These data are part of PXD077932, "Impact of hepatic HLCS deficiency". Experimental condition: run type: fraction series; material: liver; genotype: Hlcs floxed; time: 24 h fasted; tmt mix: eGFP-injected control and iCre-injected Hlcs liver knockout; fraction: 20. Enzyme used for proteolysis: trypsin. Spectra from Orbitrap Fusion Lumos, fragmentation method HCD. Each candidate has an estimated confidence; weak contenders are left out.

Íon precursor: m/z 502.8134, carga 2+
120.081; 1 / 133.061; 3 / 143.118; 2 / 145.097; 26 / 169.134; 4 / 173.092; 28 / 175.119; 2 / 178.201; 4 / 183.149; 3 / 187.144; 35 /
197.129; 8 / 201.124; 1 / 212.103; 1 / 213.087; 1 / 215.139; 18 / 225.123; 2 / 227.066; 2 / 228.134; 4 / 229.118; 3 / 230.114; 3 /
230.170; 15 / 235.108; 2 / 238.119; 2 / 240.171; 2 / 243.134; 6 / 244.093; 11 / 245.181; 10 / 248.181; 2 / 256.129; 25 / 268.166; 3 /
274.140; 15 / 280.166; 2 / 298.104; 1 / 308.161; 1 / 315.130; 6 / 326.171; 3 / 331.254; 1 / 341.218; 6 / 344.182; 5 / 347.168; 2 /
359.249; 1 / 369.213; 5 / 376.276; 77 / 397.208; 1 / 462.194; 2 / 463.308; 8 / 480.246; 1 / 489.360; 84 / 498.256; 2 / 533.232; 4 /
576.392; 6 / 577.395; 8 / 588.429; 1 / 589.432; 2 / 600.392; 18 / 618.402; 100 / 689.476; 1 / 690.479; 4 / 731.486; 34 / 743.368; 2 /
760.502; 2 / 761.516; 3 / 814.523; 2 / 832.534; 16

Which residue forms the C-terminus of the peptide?
Lysine, K.

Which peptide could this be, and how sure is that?
TATLEIK[TMT6plex] - very high, 98%

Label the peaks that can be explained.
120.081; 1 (?) / 133.061; 3 (?) / 143.118; 2 (?) / 145.097; 26 (a2) / 169.134; 4 (?) / 173.092; 28 (b2) / 175.119; 2 (?) / 178.201; 4 (?) / 183.149; 3 (?) / 187.144; 35 (internal TL-CO) /
197.129; 8 (internal TL-H2O) / 201.124; 1 (?) / 212.103; 1 (?) / 213.087; 1 (?) / 215.139; 18 (internal TL) / 225.123; 2 (internal LE-H2O) / 227.066; 2 (?) / 228.134; 4 (?) / 229.118; 3 (?) / 230.114; 3 (?) /
230.170; 15 (intact tag) / 235.108; 2 (?) / 238.119; 2 (?) / 240.171; 2 (?) / 243.134; 6 (internal LE) / 244.093; 11 (?) / 245.181; 10 (?) / 248.181; 2 (?) / 256.129; 25 (b3-H2O) / 268.166; 3 (?) /
274.140; 15 (b3) / 280.166; 2 (?) / 298.104; 1 (?) / 308.161; 1 (?) / 315.130; 6 (?) / 326.171; 3 (internal TLE-H2O) / 331.254; 1 (?) / 341.218; 6 (?) / 344.182; 5 (internal TLE) / 347.168; 2 (?) /
359.249; 1 (y1-NH3) / 369.213; 5 (b4-H2O) / 376.276; 77 (y1) / 397.208; 1 (?) / 462.194; 2 (?) / 463.308; 8 (?) / 480.246; 1 (?) / 489.360; 84 (y2) / 498.256; 2 (b5-H2O) / 533.232; 4 (?) /
576.392; 6 (?) / 577.395; 8 (?) / 588.429; 1 (?) / 589.432; 2 (?) / 600.392; 18 (y3-H2O) / 618.402; 100 (y3) / 689.476; 1 (?) / 690.479; 4 (?) / 731.486; 34 (y4) / 743.368; 2 (?) /
760.502; 2 (?) / 761.516; 3 (?) / 814.523; 2 (y5-H2O) / 832.534; 16 (y5)

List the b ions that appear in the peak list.
b2 and b3.

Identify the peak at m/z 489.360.
m/z 489.360 represents y2, namely the last 2 residues (IK), charge 1+.

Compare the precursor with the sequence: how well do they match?
We calculate m/z 502.8131, so the error is +0.6 ppm.

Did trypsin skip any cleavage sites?
Missed sites: 0.